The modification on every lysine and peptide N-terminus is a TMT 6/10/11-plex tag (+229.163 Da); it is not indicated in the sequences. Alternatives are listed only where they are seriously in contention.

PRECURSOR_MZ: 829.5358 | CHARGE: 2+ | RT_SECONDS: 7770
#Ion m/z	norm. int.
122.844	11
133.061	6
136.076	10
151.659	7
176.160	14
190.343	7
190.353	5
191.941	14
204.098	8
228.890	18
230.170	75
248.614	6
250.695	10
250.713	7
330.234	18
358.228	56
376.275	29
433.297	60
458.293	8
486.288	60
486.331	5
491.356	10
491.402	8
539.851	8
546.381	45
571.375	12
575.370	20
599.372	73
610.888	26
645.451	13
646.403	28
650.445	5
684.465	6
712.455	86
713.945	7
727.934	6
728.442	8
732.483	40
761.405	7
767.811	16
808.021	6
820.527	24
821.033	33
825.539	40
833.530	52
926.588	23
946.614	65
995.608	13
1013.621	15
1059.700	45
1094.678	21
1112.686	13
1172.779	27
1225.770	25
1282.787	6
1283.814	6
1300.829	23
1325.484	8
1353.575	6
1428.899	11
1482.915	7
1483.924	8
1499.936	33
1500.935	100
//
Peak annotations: cleaved tag at 230.170; a1 at 330.234; b1 at 358.228; y1 at 376.275; y2 at 433.297; a2 at 458.293; b2 at 486.288; y3 at 546.381; a3 at 571.375; b3 at 599.372; y4 at 645.451; a4 at 684.465; b4 at 712.455; y5 at 732.483; prec-H2O++ at 820.527; prec-H2O++ M+1 at 821.033; b5 at 825.539; y6 at 833.530; b6 at 926.588; y7 at 946.614; b7-H2O at 995.608; b7 at 1013.621; y8 at 1059.700; b8-H2O at 1094.678; b8 at 1112.686; y9 at 1172.779; b9 at 1225.770; b10 at 1282.787; y10-NH3 at 1283.814; y10 at 1300.829
Call: QQLILTSVIGK
Conf.: 0.99
Alternative assignments: none found
PTMs: only the fixed ones | Calculated monoisotopic mass: 1657.0544 Da | Mass error: +1.6 ppm | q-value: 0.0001

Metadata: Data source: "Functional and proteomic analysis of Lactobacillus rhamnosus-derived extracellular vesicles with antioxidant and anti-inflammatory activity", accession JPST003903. The sample analysed here came from Lacticaseibacillus rhamnosus. Sample conditions: strain: BS-Pro-8 (KCTC 15876BP); material: bacterial vesicles (extracellular vesicles and cell-derived vesicles, pooled); method: TMT 6-plex, nano-LC C18, Orbitrap Exploris 480; tmt channels: extracellular vesicles and cell-derived vesicles. For digestion, trypsin was used. Fragmentation technique: HCD.